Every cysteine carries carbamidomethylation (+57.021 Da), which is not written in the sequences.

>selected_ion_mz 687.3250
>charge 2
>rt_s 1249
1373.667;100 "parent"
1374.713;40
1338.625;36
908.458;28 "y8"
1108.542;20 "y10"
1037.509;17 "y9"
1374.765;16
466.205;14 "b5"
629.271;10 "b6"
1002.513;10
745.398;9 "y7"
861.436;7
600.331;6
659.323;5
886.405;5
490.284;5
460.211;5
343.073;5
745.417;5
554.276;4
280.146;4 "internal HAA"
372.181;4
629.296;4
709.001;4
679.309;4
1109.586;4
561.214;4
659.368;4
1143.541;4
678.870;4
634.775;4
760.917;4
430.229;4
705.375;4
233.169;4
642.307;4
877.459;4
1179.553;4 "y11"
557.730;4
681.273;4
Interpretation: GHAAEYGAEALER
Est. probability: 80%
Lower-ranked matches: none close
Neutral mass: 1372.635 Da

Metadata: Organism: Arabidopsis thaliana. Proteins were digested with trypsin. These are CID spectra acquired on timsTOF Pro.